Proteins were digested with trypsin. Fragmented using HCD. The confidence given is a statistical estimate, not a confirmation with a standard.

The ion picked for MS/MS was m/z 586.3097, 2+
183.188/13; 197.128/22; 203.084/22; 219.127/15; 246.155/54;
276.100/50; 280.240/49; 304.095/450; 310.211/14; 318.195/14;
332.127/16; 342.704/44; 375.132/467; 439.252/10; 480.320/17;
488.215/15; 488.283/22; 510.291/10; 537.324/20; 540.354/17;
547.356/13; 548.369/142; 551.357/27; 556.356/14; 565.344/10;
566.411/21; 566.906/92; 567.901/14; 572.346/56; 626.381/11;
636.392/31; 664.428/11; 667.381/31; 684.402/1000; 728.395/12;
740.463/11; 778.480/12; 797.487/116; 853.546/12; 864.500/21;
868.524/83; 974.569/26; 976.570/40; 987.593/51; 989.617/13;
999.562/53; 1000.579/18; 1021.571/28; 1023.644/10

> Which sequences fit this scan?
(+43.01)-EMAIPVLEAR
Certainty: near certain
Other possibilities: none close

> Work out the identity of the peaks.
197.128,internal PV
203.084,internal MA
246.155,y2
276.100,a2
304.095,b2
310.211,internal IPV
342.704,y6++
375.132,b3
439.252,internal PVLE
488.215,b4
488.283,y4
510.291,internal PVLEA
667.381,y6-NH3
684.402,y6
797.487,y7
868.524,y8
999.562,y9

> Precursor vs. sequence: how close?
m/z calculated: 586.3106. Resulting error: -1.6 ppm.

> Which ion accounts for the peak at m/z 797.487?
The ion at m/z 797.487 is y7, corresponding to the last 7 residues (IPVLEAR), charge 1+.